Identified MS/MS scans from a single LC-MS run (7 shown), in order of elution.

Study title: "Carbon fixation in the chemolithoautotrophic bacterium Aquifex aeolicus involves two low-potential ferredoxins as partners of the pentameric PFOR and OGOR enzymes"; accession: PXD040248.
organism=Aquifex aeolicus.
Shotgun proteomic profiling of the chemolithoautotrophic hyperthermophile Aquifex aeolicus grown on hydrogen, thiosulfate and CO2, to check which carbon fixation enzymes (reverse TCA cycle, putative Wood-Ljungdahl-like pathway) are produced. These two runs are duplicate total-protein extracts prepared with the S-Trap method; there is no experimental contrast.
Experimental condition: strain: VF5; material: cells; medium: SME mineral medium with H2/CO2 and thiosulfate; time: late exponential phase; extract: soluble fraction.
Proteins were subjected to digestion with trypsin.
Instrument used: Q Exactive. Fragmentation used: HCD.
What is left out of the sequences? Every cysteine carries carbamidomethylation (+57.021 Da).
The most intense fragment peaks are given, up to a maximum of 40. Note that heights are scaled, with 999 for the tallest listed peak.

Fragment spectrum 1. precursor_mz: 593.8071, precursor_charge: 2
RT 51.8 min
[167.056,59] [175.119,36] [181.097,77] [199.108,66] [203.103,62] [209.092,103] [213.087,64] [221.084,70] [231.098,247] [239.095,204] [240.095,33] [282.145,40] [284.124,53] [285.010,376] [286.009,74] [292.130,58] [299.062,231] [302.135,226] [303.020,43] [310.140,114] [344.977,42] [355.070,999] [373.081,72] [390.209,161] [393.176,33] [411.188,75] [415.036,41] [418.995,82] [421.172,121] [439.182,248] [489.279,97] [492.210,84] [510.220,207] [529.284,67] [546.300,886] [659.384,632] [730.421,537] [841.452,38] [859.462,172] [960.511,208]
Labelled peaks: y1 (175.119); y3 (390.209); y4 (489.279); y5 (546.300); y6 (659.384); y7 (730.421); y8 (859.462); y9 (960.511); y10^2+ (529.284); y8-H2O (841.452); b2-H2O (209.092); b3-H2O (310.140); b4-H2O (439.182); b5-H2O (510.220); a2 (199.108); internal-TE-CO (203.103); internal-TE-H2O (213.087); internal-TE (231.098); internal-TEA-H2O (284.124); internal-TEA (302.135)
Peptide candidates:
  EPTEALGVNTR (confident)

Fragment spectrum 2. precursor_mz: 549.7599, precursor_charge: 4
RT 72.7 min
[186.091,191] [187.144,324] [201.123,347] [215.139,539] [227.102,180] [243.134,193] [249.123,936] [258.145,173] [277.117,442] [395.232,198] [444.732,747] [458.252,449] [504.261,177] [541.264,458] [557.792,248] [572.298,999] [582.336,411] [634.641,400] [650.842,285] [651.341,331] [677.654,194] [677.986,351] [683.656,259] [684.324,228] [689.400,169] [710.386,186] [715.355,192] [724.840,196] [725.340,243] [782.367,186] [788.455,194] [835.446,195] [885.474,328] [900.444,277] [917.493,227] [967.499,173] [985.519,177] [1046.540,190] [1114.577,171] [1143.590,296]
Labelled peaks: y4 (504.261); y7 (788.455); y8 (917.493); y9 (1046.540); y10 (1143.590); y10^2+ (572.298); y13^2+ (782.367); y17^3+ (683.656); b2 (277.117); y2-H2O (258.145); a2 (249.123)
Peptide candidates:
  FEEVKECMPEEGVKEVEK (probable)

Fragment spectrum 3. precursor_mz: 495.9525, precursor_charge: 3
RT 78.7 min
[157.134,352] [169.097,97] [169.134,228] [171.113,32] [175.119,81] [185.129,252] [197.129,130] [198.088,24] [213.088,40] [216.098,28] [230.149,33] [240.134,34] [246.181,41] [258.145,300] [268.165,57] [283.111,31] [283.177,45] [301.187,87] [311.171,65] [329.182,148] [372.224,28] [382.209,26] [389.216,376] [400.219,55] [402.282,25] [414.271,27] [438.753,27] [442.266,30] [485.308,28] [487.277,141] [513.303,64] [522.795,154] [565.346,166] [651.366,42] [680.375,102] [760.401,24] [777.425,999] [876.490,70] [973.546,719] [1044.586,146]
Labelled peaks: y1 (175.119); y3 (402.282); y4 (565.346); y4^2+ (283.177); y5 (680.375); y6 (777.425); y6^2+ (389.216); y7 (876.490); y7^2+ (438.753); y8 (973.546); y8^2+ (487.277); y9 (1044.586); y9^2+ (522.795); y12^2+ (651.366); b2 (185.129); b4 (329.182); b5 (442.266); b6 (513.303); y6-NH3 (760.401); b4-H2O (311.171); a2 (157.134); a4 (301.187); a5 (414.271); a6 (485.308); internal-AP (169.097); internal-PV-CO (169.134); internal-GI (171.113); internal-PV (197.129); internal-ASG-H2O (198.088); internal-PD (213.088); internal-ASG (216.098); internal-SGI-H2O (240.134); internal-SGI (258.145); internal-APV (268.165)
Peptide candidates:
  LASGIAPVPDYVKR (confident)

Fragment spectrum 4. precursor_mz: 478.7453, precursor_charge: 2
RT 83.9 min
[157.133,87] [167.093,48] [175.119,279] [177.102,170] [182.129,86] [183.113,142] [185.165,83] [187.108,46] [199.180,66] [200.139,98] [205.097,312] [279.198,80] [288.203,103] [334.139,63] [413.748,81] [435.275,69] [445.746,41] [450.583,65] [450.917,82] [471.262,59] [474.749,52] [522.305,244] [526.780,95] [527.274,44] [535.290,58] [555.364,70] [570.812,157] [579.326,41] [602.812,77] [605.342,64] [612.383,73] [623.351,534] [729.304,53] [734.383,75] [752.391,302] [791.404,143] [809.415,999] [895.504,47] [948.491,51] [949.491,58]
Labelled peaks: y1 (175.119); y2 (288.203); y3 (435.275); y4 (522.305); y5 (623.351); y6 (752.391); y7 (809.415); b2 (205.097); b3 (334.139); y5-H2O (605.342); y6-H2O (734.383); y7-H2O (791.404); a2 (177.102)
Peptide candidates:
  FGETSFLR (confident)

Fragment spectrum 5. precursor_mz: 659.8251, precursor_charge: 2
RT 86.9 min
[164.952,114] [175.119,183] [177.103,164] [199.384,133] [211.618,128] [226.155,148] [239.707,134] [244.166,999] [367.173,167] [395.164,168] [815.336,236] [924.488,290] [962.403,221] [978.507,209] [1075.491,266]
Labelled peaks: y2 (244.166); y8 (924.488); b8 (815.336); b9 (962.403); b10 (1075.491); y2-H2O (226.155)
Peptide candidates:
  GEAHFASDFLPK (probable)

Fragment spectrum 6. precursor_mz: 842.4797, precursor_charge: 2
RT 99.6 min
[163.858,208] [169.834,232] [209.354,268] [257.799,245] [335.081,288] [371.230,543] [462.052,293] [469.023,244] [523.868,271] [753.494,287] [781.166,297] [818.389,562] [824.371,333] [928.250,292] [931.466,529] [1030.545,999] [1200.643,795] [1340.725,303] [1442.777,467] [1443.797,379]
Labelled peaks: y8 (818.389); y9 (931.466); y10 (1030.545); y12 (1200.643); y14 (1442.777); b3 (371.230); b7 (753.494)
Peptide candidates:
  LKELGIVLEDTPAGTK (probable)

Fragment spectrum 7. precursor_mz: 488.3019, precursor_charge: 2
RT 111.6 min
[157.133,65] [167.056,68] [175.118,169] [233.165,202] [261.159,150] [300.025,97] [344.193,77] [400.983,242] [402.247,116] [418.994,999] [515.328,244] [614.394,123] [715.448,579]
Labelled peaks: y1 (175.118); y4 (402.247); y5 (515.328); y6 (614.394); y7 (715.448); b2 (261.159); b3-H2O (344.193); a2 (233.165)
Peptide candidates:
  IFTVIGLGR (confident)